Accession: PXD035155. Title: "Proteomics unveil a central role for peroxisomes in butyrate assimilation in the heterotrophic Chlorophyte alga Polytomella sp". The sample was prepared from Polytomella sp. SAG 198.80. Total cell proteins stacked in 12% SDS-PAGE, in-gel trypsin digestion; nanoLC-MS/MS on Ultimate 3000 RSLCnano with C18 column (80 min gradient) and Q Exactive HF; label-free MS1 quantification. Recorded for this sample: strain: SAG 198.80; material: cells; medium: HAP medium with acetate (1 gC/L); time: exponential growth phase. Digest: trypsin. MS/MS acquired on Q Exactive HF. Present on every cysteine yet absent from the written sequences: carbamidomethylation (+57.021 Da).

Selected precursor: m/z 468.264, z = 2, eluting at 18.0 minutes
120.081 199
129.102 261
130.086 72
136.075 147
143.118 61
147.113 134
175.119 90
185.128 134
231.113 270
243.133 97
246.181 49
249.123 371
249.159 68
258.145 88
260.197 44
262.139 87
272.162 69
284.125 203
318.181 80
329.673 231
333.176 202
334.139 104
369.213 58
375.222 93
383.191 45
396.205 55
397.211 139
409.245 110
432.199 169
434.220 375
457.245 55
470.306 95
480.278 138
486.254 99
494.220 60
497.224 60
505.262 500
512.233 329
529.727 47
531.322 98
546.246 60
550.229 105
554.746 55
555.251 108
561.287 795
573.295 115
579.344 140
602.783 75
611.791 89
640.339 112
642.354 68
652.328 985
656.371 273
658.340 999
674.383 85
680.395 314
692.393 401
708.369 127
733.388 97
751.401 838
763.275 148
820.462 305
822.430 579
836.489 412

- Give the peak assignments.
  imm F at 120.081, y1-H2O at 129.102, y1-NH3 at 130.086, y1 at 147.113, b2 at 185.128, y2-H2O at 258.145, AVF internal at 318.181, y3 at 333.176, y4 at 434.220, y5 at 505.262, b7-H2O at 642.354, y6 at 652.328, y7-H2O at 733.388, y7 at 751.401, y8 at 822.430

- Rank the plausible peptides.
  IAVFATGEK
Est. probability: 0.99

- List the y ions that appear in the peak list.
  y1, y3, y4, y5, y6, y7 and y8.

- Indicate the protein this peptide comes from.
  CL1 (PPAR00522_LOCUS19271, A0A7S0VN06, Polytomella parva), residues 146 to 154.

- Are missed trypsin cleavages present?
  No site was missed.